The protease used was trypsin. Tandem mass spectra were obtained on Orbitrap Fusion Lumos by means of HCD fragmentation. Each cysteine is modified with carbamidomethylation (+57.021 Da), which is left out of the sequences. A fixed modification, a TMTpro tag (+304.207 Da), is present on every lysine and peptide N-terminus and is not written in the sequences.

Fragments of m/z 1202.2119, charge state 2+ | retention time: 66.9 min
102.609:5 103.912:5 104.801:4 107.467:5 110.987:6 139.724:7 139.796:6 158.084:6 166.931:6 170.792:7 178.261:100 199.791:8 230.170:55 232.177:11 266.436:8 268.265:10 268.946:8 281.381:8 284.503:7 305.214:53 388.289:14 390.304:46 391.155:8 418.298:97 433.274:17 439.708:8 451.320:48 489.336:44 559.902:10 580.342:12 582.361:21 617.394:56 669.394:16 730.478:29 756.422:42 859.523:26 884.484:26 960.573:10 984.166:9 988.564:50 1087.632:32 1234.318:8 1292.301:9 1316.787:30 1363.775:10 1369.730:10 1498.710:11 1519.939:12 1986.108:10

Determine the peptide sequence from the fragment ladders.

Precursor at m/z 1202.2119 and 2+, hence neutral mass 2402.409 Da.

y ions in order from the C-terminus, measured from water plus a proton (19.018):
y1 451.320: +432.302 = K(+304.21)
y2 582.361: +131.041 = M
y3 669.394: +87.033 = S
y4 756.422: +87.028 = S
y5 884.484: +128.062 = Q
y6 1316.787: +432.303 = K(+304.21)
y? 1986.108: +669.321 = a stretch of undetermined residues
The last y ion falls 417.31 short of MH+, which corresponds to L/I with the terminal +304.21

b series, read from the N-terminus, starting from a proton (1.007):
b1 418.298: +417.291 = L/I with the terminal +304.21
b2 489.336: +71.038 = A
b3 617.394: +128.058 = Q
b4 730.478: +113.084 = L/I
b5 859.523: +129.045 = E
b6 988.564: +129.041 = E
b7 1087.632: +99.068 = V
b8 1519.939: +432.307 = K(+304.21)

The peptide IAQLEEVKQSSMK is the match, with a theoretical mass of 2402.402 Da. The mass differences alone cannot distinguish L from I.

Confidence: high
Fragment ions: 451.32 is y1+, 582.36 is y2+, 669.39 is y3+, 756.42 is y4+, 884.48 is y5+, 1316.79 is y6+, 1986.11 is y12+, 418.30 is b1+, 489.34 is b2+, 617.39 is b3+, 730.48 is b4+, 859.52 is b5+, 988.56 is b6+, 1087.63 is b7+, 1519.94 is b8+, 390.30 is a1+, 960.57 is a6+, 305.21 is whole tag